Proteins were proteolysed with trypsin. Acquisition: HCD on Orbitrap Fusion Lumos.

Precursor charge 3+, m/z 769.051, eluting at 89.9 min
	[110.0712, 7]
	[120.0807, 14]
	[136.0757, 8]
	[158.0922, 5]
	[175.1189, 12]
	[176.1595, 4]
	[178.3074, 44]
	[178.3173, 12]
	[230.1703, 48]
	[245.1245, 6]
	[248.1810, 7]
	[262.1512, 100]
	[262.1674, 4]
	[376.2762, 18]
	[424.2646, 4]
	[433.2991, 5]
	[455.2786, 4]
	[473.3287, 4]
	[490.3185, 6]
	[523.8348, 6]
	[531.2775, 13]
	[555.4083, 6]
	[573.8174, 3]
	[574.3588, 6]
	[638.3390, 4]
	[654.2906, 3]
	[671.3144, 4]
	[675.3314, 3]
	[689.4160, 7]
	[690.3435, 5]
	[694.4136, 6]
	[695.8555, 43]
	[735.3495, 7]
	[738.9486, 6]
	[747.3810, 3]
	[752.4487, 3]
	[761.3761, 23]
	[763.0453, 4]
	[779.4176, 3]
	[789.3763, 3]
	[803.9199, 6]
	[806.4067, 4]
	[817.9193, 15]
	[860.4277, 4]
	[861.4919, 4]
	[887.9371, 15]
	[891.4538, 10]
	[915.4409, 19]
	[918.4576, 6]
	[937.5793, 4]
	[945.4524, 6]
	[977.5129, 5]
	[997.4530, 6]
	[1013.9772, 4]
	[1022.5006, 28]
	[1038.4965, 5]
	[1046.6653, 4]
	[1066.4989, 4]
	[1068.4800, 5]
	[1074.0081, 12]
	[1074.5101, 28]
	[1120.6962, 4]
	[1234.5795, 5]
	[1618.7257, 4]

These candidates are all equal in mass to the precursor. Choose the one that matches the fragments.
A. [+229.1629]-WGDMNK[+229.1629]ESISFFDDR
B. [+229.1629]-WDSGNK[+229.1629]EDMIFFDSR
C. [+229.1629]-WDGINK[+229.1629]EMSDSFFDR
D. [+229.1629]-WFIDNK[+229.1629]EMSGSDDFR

B, which is [+229.1629]-WDSGNK[+229.1629]EDMIFFDSR. The b and y ions that match come to 3 for A, 16 for B, 6 for C and 2 for D.

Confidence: confident
Annotation: 175.1189 = y1 | 262.1512 = y2 | 671.3144 = y5 | 915.4409 = y7 | 887.9371 = y13²⁺ | 945.4524 = y14²⁺ | 531.2775 = b2 | 675.3314 = b4 | 789.3763 = b5 | 573.8174 = b6²⁺ | 638.3390 = b7²⁺ | 695.8555 = b8²⁺ | 761.3761 = b9²⁺ | 817.9193 = b10²⁺ | 891.4538 = b11²⁺ | 1022.5006 = b13²⁺ | 158.0922 = y1-NH3 | 245.1245 = y2-NH3 | 654.2906 = y5-NH3 | 1013.9772 = b13-NH3²⁺ | 763.0453 = parent-H2O³⁺ | 120.0807 = Imm-F | 230.1703 = cleaved tag